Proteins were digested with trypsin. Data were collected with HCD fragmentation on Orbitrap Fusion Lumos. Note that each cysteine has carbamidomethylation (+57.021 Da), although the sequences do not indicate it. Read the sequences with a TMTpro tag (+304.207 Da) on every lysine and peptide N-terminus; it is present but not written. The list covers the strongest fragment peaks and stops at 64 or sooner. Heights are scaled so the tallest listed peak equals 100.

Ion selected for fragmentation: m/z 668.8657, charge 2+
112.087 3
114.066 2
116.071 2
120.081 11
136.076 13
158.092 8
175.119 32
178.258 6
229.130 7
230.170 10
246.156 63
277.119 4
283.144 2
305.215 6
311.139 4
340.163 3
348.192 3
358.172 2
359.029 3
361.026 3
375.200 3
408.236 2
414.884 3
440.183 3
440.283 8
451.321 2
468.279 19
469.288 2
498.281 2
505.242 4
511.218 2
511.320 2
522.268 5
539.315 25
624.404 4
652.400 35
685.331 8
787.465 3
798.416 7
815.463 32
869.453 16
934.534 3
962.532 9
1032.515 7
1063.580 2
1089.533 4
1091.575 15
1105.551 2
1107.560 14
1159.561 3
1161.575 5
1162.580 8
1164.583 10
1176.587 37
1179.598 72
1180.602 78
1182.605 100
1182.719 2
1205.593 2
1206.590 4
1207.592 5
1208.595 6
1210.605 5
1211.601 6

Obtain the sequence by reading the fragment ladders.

Since the precursor at m/z 668.8657 has charge 2+, its neutral mass is 1335.717 Da.

y series, read from the C-terminus, starting from water plus a proton (19.018):
y1 175.119: +156.101 = R
y2 246.156: +71.037 = A
y3 375.200: +129.044 = E
y4 522.268: +147.068 = F
y5 685.331: +163.063 = Y
y6 798.416: +113.085 = L/I
y7 869.453: +71.037 = A
Delta mass, final y ion to intact peptide (MH+): 467.27 = Y with the terminal +304.21

Stepping through the b ions from the N-terminus, beginning from a proton (1.007):
b1 468.279: +467.272 = Y with the terminal +304.21
b2 539.315: +71.036 = A
b3 652.400: +113.085 = L/I
b4 815.463: +163.063 = Y
b5 962.532: +147.069 = F
b6 1091.575: +129.043 = E
Step from the last b ion to MH+ less water: 227.14 = maybe A + R, or L/I + N, or Q + V; order not shown

The matched peptide reads YAIYFEAR and has a calculated mass of 1335.715 Da. Telling L from I takes more than these masses.

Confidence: 0.99
Labelled peaks: [(112.087, "imm(R-NH3)"), (120.081, "imm(F)"), (136.076, "imm(Y)"), (158.092, "y1-NH3"), (175.119, "y1"), (229.130, "y2-NH3"), (246.156, "y2"), (277.119, "internal FE"), (283.144, "internal YF-CO"), (305.215, "tag ion"), (311.139, "internal YF"), (348.192, "internal AIY"), (358.172, "y3-NH3"), (375.200, "y3"), (440.183, "internal YFE"), (440.283, "a1"), (468.279, "b1"), (505.242, "y4-NH3"), (511.218, "internal YFEA"), (511.320, "a2"), (522.268, "y4"), (539.315, "b2"), (624.404, "a3"), (652.400, "b3"), (685.331, "y5"), (787.465, "a4"), (798.416, "y6"), (815.463, "b4"), (869.453, "y7"), (934.534, "a5"), (962.532, "b5"), (1063.580, "a6"), (1091.575, "b6")]